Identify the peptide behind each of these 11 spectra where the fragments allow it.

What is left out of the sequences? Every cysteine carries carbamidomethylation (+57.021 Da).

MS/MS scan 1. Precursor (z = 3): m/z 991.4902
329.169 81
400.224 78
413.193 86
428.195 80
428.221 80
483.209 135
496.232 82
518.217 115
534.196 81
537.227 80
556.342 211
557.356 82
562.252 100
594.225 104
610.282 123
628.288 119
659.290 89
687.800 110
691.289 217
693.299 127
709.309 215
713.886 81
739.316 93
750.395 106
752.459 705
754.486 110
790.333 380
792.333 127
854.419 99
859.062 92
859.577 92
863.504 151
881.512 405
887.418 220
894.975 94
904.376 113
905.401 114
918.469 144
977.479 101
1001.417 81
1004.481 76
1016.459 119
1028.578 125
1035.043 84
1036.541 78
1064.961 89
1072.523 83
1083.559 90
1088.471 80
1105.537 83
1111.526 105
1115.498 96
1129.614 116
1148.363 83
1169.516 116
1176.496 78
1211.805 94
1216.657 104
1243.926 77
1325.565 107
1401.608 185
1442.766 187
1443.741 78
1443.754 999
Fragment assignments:
| m/z | ion |
|---|---|
| 556.342 | y5 |
| 752.459 | y7 +PV |
| 881.512 | y8 +E |
| 1028.578 | y9 +F |
| 1129.614 | y10 +T |
| 1216.657 | y11 +S |
| 1442.766 | y13 +PE |
| 1035.043 | y19²⁺ |
| 790.333 | b7 |
| 904.376 | b8 +N |
| 1001.417 | b9 +P |
| 1088.471 | b10 +S |
| 863.504 | y8-H2O |
| 1083.559 | y20-NH3²⁺ |
| 1169.516 | b11-H2O |
| 562.252 | int(PESTF) |
| 691.289 | int(PESTFE) |
Best hit: STCAQLENPSVETLPESTFEPVPIQAK
Conf.: good
Other possibilities: none found
Calculated mass: 2971.4485 Da
Matched intensity: 36%
Protein: Angiotensinogen (Agt, P11859)
Location: 40-66
Neutral mass: 2971.449 Da

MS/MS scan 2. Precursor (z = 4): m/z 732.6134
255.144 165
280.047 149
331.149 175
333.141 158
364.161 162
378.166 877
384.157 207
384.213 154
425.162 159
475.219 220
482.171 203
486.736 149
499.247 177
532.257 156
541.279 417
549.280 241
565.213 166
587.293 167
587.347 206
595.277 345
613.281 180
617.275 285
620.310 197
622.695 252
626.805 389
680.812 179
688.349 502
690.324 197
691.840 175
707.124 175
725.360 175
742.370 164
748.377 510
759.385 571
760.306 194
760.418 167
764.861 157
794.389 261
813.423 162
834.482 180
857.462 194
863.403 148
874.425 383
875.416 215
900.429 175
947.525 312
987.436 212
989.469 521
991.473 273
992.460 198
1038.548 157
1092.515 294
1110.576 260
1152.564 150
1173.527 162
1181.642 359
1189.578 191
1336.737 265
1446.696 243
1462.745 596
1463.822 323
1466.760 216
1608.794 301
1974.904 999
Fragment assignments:
| m/z | ion |
|---|---|
| 549.280 | y4 |
| 620.310 | y5 +A |
| 748.377 | y6 +Q |
| 863.403 | y7 +D |
| 1092.515 | y9 +TQ |
| 1189.578 | y10 +P |
| 595.277 | y10²⁺ |
| 900.429 | y24³⁺ |
| 991.473 | b9 |
| 764.861 | b14²⁺ |
| 255.144 | y2-NH3 |
| 532.257 | y4-NH3 |
| 691.840 | y12-NH3²⁺ |
| 1608.794 | b15-NH3 |
Best hit: EVTVQAPEHHEGTIPIPTQDQANYPR
Conf.: good
Other possibilities: none found
Calculated mass: 2926.4209 Da
Matched intensity: 20%
Protein: Leucine rich repeat containing 37 (Lrrc37, A2A9H6)
Location: 808-833
Neutral mass: 2926.424 Da

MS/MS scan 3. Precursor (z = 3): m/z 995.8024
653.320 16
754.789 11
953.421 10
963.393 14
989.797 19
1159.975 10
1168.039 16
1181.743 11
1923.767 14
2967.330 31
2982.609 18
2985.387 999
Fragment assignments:
| m/z | ion |
|---|---|
| 653.320 | y6 |
| 989.797 | p-H2O³⁺ |
| 2985.387 | p |
Best hit: GVYYDENCDRDNVNHAVLVVGYGTQK
Conf.: tentative
Other possibilities: none found
Neutral mass: 2984.385 Da

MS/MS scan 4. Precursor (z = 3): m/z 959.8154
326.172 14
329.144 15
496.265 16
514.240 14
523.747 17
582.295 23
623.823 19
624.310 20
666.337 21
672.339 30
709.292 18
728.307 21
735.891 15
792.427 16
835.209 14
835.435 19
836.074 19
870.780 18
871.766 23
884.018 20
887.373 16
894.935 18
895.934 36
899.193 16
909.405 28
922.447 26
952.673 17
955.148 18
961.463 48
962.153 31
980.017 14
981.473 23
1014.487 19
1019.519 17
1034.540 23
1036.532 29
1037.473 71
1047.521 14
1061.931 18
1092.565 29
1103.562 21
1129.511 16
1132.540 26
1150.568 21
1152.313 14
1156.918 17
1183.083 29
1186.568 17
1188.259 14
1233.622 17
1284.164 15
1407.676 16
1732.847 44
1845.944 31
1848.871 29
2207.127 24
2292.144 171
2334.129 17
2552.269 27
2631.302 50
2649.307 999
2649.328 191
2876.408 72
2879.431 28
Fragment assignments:
| m/z | ion |
|---|---|
| 1132.540 | y10 |
| 735.891 | y13²⁺ +KPL |
| 792.427 | y14²⁺ +L |
| 1103.562 | y20²⁺ |
| 2552.269 | y24 |
| 2649.307 | y25 +P |
| 326.172 | b3 +EVP |
| 1407.676 | b14 |
| 2631.302 | y25-H2O |
Best hit: EVPSTASSYVDSALKPLYQLQSGHGDK
Conf.: good
Other possibilities: none found
Calculated mass: 2876.4192 Da
Matched intensity: 42%
Protein: Conserved oligomeric Golgi complex subunit 2 (Cog2, Q921L5)
Location: 591-617
Neutral mass: 2876.424 Da

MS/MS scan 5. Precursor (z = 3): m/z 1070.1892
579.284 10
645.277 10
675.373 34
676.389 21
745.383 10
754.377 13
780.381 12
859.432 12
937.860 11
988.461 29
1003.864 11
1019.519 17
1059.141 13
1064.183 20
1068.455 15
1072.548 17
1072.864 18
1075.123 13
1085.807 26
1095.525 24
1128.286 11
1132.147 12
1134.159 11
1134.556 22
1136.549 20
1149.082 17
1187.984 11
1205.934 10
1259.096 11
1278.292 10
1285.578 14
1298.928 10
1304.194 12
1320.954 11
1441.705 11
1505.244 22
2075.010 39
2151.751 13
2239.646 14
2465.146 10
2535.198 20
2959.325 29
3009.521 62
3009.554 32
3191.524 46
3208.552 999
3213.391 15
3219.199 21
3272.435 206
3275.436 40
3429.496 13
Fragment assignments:
| m/z | ion |
|---|---|
| 675.373 | y7 |
| 1019.519 | y10 +GTW |
| 1134.556 | y11 +D |
| 859.432 | b17²⁺ |
| 988.461 | b19²⁺ +EE |
| 2075.010 | b20 +V |
| 1095.525 | b21²⁺ +D |
| 1259.096 | b24-NH3²⁺ |
| 1064.183 | p-H2O³⁺ |
| 3208.552 | p |
Best hit: APLPSSRPQPDGEASQVEEVDGTWSLTGAAR
Conf.: tentative
Other possibilities: none found
Neutral mass: 3207.546 Da

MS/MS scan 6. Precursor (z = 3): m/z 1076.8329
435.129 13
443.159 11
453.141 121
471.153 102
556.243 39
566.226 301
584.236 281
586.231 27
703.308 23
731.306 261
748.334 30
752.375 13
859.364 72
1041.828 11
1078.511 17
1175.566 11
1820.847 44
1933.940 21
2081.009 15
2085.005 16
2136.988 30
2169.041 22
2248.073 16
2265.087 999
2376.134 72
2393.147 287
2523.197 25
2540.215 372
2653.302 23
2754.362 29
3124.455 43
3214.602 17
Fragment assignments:
| m/z | ion |
|---|---|
| 1820.847 | y17 |
| 2265.087 | b23 |
| 2523.197 | b26 +NSG |
Best hit: DNPQPGALPSESASGGFVGDRQPNSGLSCGNR
Conf.: tentative
Other possibilities: none found
Neutral mass: 3227.477 Da

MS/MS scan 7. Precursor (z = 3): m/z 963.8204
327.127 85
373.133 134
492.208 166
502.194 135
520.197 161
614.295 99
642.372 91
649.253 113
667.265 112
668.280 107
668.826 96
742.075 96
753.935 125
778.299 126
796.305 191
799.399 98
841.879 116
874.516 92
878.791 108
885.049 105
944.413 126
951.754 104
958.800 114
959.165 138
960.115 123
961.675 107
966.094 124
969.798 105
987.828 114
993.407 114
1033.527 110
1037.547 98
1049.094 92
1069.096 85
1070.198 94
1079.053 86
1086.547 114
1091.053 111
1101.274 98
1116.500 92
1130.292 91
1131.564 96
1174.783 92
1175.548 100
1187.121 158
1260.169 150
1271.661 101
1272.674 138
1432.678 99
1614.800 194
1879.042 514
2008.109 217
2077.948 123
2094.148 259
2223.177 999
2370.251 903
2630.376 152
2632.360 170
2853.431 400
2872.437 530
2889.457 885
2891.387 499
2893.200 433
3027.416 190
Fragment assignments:
| m/z | ion |
|---|---|
| 753.935 | y13²⁺ |
| 1879.042 | y17 |
| 2094.148 | y19 +SQ |
| 2223.177 | y20 +E |
| 2370.251 | y21 +F |
| 373.133 | b3 +EEN |
| 520.197 | b4 +F |
| 667.265 | b5 +F |
| 796.305 | b6 +E |
| 502.194 | b4-H2O |
| 649.253 | b5-H2O |
| 778.299 | b6-H2O |
| 993.407 | b8-H2O |
| 492.208 | a4 |
Best hit: EENFFESQGSIDALCSHLLQLKPVK
Conf.: good
Other possibilities: none found
Calculated mass: 2888.4378 Da
Matched intensity: 34%
Protein: Damage-control phosphatase ARMT1 (Armt1, A6H630)
Location: 145-169
Neutral mass: 2888.439 Da

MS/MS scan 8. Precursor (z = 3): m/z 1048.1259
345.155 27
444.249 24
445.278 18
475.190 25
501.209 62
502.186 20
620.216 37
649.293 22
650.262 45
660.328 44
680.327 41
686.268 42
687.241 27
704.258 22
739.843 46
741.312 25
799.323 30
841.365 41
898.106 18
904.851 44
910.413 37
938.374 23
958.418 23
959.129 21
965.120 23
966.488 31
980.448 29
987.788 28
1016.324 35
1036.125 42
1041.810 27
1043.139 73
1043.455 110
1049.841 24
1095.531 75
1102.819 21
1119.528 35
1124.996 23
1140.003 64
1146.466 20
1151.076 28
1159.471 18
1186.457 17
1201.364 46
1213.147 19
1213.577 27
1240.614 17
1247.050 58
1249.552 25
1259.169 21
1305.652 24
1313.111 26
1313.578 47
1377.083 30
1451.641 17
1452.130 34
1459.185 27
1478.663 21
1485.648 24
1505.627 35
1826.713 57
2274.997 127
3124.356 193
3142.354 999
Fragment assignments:
| m/z | ion |
|---|---|
| 649.293 | y5 |
| 2274.997 | y20 |
| 1247.050 | y22²⁺ +AF |
| 1377.083 | y24²⁺ +EM |
| 650.262 | b5 |
| 1826.713 | b16 |
| 501.209 | b4-H2O |
| 502.186 | b4-NH3 |
| 704.258 | b6-NH3 |
| 938.374 | b8-NH3 |
| 904.851 | b16-H2O²⁺ |
| 3142.354 | p |
Best hit: QNFEMAFSSAETHADCPQLLDTEDMVR
Conf.: tentative
Other possibilities: none found
Neutral mass: 3141.356 Da

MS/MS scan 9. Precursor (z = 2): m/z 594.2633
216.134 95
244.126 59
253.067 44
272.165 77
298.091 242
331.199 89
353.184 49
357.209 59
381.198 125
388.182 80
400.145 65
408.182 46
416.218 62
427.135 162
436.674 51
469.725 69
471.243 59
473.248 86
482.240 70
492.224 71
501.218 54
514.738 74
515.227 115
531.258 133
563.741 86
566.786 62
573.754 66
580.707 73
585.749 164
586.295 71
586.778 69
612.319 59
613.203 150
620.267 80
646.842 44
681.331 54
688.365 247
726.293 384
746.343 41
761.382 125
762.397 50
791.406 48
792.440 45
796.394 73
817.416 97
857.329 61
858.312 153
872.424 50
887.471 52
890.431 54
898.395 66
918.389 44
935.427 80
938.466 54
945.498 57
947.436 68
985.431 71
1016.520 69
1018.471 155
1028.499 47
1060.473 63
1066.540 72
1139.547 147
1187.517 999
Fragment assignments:
| m/z | ion |
|---|---|
| 331.199 | y3 +PSK |
| 761.382 | y7 |
| 381.198 | y7²⁺ |
| 890.431 | y8 +E |
| 298.091 | b2 +CH |
| 427.135 | b3 +E |
| 613.203 | b5 +EG |
| 726.293 | b6 +L |
| 857.329 | b7 +M |
| 216.134 | y2-H2O |
| 872.424 | y8-H2O |
| 585.749 | p-NH3²⁺ |
| 1187.517 | p |
Best hit: CHEEGLMPSK
Conf.: firm
Other possibilities: none found
Calculated mass: 1186.5111 Da
Matched intensity: 42%
Protein: Laminin subunit beta-2 (Lamb2, Q61292)
Location: 750-759
Neutral mass: 1186.512 Da

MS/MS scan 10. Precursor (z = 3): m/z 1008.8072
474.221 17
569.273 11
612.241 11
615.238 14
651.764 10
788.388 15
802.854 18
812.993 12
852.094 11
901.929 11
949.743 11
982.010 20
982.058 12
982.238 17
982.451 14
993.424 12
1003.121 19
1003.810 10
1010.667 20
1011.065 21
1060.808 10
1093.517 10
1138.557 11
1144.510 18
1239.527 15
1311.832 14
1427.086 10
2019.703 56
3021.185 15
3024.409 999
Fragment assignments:
| m/z | ion |
|---|---|
| 788.388 | y14²⁺ |
| 612.241 | b11²⁺ |
| 901.929 | b17²⁺ |
| 1003.121 | p-NH3³⁺ |
| 3024.409 | p |
Best hit: TQCGCKDSQGTLIPAGKNWITTGCSQR
Conf.: tentative
Other possibilities: none found
Neutral mass: 3023.400 Da

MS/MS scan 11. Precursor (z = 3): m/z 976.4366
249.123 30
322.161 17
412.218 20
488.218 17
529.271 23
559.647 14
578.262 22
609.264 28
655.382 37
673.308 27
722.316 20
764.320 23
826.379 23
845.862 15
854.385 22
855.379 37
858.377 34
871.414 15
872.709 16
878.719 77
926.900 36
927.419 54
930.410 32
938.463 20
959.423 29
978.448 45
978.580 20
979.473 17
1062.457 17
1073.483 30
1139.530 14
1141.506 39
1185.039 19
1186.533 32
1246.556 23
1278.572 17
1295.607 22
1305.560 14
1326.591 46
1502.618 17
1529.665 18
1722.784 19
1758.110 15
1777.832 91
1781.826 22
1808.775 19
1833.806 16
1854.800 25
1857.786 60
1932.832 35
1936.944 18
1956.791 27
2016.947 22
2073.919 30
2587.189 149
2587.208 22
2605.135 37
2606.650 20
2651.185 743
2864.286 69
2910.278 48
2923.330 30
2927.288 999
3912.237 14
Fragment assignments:
| m/z | ion |
|---|---|
| 673.308 | y5 |
| 930.410 | y7 +QE |
| 764.320 | y12²⁺ |
| 845.862 | y13²⁺ +Y |
| 959.423 | y15²⁺ +VQ |
| 2073.919 | y17 +GV |
| 1141.506 | y19²⁺ +HA |
| 1185.039 | y20²⁺ +S |
| 2651.185 | y23 +PGQ |
| 927.419 | y24³⁺ +E |
| 854.385 | b8 |
| 2587.189 | y23-CH4SO |
| 249.123 | a2 |
| 826.379 | a8 |
| 2927.288 | p |
Best hit: FEPGQSHAGVVQYSHNQMQEHVDM(+15.99)R
Conf.: good
Other possibilities: none found
Calculated mass: 2926.2875 Da
Matched intensity: 62%
Protein: Collagen alpha-1(VI) chain (Col6a1, Q04857)
Location: 652-676
Neutral mass: 2926.288 Da

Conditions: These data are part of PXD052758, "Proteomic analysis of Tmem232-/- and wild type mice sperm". Derived from Mus musculus. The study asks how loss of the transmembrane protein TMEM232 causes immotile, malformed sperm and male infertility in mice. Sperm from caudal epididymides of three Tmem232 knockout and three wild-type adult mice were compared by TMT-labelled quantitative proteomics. Enzymatic digestion was performed using trypsin. The spectra were recorded on timsTOF Pro. Fragment m/z values are singly charged equivalents where a charge could be assigned, and as recorded otherwise.